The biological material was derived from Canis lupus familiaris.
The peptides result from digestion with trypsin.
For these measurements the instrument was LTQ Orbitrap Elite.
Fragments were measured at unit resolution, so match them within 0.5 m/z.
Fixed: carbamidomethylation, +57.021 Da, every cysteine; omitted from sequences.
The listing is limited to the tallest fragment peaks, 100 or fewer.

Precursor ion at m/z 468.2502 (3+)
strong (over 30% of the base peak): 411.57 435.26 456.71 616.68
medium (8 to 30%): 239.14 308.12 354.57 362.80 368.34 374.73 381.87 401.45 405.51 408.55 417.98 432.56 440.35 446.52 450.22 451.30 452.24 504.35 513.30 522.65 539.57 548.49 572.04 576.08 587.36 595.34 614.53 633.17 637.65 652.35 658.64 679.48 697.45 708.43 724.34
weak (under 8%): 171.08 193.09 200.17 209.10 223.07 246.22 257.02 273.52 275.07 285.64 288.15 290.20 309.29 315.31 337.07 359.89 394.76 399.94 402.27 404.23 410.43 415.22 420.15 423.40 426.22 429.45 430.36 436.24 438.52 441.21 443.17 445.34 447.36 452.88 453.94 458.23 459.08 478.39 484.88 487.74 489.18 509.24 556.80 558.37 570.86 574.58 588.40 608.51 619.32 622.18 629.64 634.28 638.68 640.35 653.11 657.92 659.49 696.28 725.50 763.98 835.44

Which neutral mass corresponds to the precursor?
1401.729 Da, where the mass equals 3 times (m/z − 1.00728).

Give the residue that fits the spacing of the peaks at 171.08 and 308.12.
Gap of 137.04 observed, consistent with residue mass 137.06 for histidine (H).

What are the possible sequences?
VAHQAGDHWLIR
Posterior probability: 99%

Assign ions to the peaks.
b2 (171.08); y2 (288.15); b3 (308.12); y5^2 (362.80); y3 (401.45); y3 13C (402.27); b8^2 (408.55); y11^3 (435.26); y9^2 (548.49); y4 (587.36); y4 13C (588.40); y10^2 (616.68); y11^2 (652.35); b7 (679.48); y5 (724.34); y5 13C (725.50)

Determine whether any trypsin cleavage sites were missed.
None.

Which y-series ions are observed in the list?
y2, y3, y4, y5, y9, y10 and y11.

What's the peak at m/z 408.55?
At m/z 408.55 the ion is b8^2, which denotes the first 8 residues (VAHQAGDH), charge 2+.

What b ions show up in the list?
b2, b3, b7 and b8.